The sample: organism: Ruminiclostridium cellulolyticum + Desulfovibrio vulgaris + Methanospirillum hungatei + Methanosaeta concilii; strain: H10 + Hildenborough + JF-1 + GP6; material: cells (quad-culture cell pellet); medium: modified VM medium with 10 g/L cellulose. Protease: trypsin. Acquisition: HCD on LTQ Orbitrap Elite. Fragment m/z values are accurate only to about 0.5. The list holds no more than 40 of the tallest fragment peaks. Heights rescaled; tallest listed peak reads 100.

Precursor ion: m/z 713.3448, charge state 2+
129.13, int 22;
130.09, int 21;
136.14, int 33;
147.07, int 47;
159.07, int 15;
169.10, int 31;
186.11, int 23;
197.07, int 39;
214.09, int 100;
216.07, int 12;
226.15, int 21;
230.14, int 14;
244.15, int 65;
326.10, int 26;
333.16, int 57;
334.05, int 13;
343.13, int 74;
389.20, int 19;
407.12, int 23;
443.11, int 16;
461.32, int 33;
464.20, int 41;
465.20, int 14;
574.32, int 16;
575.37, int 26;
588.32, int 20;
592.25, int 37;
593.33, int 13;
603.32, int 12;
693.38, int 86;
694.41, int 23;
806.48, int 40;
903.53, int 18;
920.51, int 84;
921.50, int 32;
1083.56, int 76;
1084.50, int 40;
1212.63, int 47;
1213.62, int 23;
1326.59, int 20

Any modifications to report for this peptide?
No, nothing to report.

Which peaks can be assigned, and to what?
y(1) +K 147.07
y(2) +W 333.16
y(3) +M 464.20
y(4) +Q 592.25
y(5) +T 693.38
y(6) +L 806.48
y(7) +N 920.51
y(8) +Y 1083.56
y(9) +E 1212.63
y(10) +N 1326.59
b(2) +VN 214.09
b(3) +E 343.13
y(1)-H2O 129.13
y(4)-H2O 574.32
b(2)-NH3 197.07
b(3)-NH3 326.10
a(2) 186.11
immonium Y 136.14
immonium W 159.07
y(3)+i 465.20
y(4)+i 593.33
y(5)+i 694.41
y(7)+i 921.50
y(8)+i 1084.50
y(9)+i 1213.62

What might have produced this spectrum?
VNEYNLTQMWK
How sure: high, 99%

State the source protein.
Isocitrate dehydrogenase [NADP] (Ccel_2576, B8I6R2, Ruminiclostridium cellulolyticum), residues 83 to 93.

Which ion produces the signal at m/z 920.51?
The identity of the m/z 920.51 peak is y(7): the last 7 residues (NLTQMWK), charge 1+.

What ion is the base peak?
m/z 214.09 is identified as b(2), representing the first 2 residues (VN), charge 1+.